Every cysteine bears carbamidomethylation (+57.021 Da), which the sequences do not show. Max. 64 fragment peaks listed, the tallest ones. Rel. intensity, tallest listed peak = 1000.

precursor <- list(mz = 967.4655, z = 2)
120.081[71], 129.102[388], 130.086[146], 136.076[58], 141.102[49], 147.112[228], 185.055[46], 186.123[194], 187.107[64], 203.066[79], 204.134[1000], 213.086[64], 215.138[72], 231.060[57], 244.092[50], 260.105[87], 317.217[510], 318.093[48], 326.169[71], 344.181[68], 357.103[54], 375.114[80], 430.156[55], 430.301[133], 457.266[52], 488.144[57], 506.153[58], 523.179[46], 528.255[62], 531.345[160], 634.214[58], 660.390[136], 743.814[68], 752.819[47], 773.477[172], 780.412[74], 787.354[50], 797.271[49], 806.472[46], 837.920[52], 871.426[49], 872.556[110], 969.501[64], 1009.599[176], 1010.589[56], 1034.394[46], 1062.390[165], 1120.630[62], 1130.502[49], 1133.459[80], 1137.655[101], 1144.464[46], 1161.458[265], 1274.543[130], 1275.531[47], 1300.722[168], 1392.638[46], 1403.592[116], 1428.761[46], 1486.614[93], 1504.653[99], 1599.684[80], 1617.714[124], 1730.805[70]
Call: GSN[+0.9840]DMQYQHVIETLIGK
P(correct): 95%
Monoisotopic mass: 1932.9251 Da; Error: -4.5 ppm; Backbone bonds with an ion: 14 of 16; Protein match: T-complex protein 1 subunit epsilon (Cct5, P80316); Neutral mass: 1932.916 Da; Order taken from the database: G1-N3
Matched peaks: 147.112 y1, 204.134 y2, 317.217 y3, 430.301 y4, 531.345 y5, 660.390 y6, 773.477 y7, 1009.599 y9, 1137.655 y10, 1300.722 y11, 780.412 y13++, 837.920 y14++, 375.114 b4, 506.153 b5, 634.214 b6, 797.271 b7, 1062.390 b9, 1161.458 b10, 1274.543 b11, 1403.592 b12, 752.819 b13++, 1617.714 b14, 1730.805 b15, 129.102 y1-H2O, 130.086 y1-NH3, 186.123 y2-H2O, 187.107 y2-NH3, 1120.630 y10-NH3, 357.103 b4-H2O, 488.144 b5-H2O, 1486.614 b13-H2O, 743.814 b13-H2O++, 1034.394 a9, 1133.459 a10, 185.055 internal SN[+0.9840]-H2O, 203.066 internal SN[+0.9840], 215.138 internal TL, 231.060 internal N[+0.9840]D, 260.105 internal MQ, 318.093 internal SN[+0.9840]D, 326.169 internal IET-H2O, 344.181 internal IET, 457.266 internal IETL, 528.255 internal YQHV, 136.076 immonium Y

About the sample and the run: This sample is of Mus musculus origin. Experimental condition: material: male germ cells; fraction: fraction 3. Enzyme used for proteolysis: trypsin. For these measurements the instrument was Q Exactive HF and fragmentation was done by HCD.